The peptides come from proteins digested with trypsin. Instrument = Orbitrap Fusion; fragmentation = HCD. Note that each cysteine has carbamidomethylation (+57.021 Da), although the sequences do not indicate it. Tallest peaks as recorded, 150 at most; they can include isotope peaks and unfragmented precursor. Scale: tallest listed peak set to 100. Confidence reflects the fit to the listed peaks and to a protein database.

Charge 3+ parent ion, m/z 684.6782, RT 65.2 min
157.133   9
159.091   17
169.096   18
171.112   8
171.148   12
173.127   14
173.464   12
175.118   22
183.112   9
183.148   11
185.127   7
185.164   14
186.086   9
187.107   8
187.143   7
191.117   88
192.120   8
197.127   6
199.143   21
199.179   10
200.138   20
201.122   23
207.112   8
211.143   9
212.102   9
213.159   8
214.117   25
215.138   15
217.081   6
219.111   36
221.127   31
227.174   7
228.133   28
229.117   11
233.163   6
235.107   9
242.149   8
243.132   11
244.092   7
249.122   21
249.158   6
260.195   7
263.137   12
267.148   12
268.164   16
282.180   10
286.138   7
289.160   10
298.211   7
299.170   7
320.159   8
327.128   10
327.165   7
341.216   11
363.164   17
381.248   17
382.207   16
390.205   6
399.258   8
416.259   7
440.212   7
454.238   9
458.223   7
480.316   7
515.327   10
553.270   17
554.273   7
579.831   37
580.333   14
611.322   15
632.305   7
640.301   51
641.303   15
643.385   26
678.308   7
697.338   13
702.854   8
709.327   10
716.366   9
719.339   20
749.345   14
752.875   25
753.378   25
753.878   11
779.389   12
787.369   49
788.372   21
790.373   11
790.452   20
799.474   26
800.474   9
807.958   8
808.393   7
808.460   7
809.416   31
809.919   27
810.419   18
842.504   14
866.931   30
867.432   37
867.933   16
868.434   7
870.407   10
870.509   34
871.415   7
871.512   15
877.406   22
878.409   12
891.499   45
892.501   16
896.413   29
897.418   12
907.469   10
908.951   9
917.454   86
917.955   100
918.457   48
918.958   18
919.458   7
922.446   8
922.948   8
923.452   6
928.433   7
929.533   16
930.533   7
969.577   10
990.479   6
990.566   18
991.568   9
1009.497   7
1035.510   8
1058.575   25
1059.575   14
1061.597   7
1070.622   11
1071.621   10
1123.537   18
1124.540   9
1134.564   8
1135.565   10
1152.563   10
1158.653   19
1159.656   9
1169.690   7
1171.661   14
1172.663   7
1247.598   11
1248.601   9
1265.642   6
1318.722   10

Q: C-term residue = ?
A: Arginine, written R.

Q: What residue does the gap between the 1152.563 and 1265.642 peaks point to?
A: The interval measures 113.079 and matches leucine or isoleucine (L/I), residue mass 113.084.

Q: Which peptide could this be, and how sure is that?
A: AFTDLTRPYSIFSYNTR
Estimated confidence: very high
Close rivals: nothing close

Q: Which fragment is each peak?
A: 175.118 [y1]; 390.205 [y3]; 553.270 [y4]; 640.301 [y5]; 787.369 [y6]; 1247.598 [y10]; 752.875 [y12(2+)]; 809.416 [y13(2+)]; 866.931 [y14(2+)]; 917.454 [y15(2+)]; 219.111 [b2]; 320.159 [b3]; 1152.563 [b10]; 1265.642 [b11]; 191.117 [a2]; 192.120 [a2+i]; 554.273 [y4+i]; 641.303 [y5+i]; 753.378 [y12(2+)+i]; 753.878 [y12(2+)+2i]; 788.372 [y6+i]; 809.919 [y13(2+)+i]; 810.419 [y13(2+)+2i]; 867.432 [y14(2+)+i]; 867.933 [y14(2+)+2i]; 868.434 [y14(2+)+3i]; 917.955 [y15(2+)+i]; 918.457 [y15(2+)+2i]; 918.958 [y15(2+)+3i]; 1248.601 [y10+i]

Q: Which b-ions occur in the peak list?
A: b2, b3, b10 and b11.

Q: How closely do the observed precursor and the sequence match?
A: Calc. m/z 684.6777, error +0.7 ppm.

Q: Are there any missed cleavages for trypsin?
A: Missed sites: 0.